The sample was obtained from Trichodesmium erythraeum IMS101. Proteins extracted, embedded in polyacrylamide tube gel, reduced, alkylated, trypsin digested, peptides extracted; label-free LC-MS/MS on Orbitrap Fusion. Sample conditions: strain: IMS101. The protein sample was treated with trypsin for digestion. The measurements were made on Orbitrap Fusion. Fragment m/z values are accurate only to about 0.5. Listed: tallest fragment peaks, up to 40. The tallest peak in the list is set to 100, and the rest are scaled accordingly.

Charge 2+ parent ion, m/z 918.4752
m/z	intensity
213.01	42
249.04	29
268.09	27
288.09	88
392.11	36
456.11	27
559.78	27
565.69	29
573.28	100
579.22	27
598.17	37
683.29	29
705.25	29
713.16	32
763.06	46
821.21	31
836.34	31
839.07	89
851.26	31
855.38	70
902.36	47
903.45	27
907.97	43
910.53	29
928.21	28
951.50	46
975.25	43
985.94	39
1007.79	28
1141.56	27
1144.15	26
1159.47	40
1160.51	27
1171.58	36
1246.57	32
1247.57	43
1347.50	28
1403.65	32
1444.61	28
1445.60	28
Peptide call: LYDPTSGSITIDGIDLR
Posterior probability: 99%
Runners-up: none found
Calculated mass: 1834.9313 Da
Mass error: +2.5 ppm
Bond coverage: 8 of 16
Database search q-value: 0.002
Protein match: ABC transporter related (Tery_3782, Q10Y45)
Precursor neutral mass: 1834.936 Da
Annotation: {"y2": 288.09, "y5": 573.28, "y8": 902.36, "y11": 1159.47, "y12": 1246.57, "y13": 1347.50, "y14": 1444.61, "b3": 392.11, "b8": 821.21, "y11-18": 1141.56, "a2": 249.04, "y8+i": 903.45, "y11+i": 1160.51, "y14+i": 1445.60}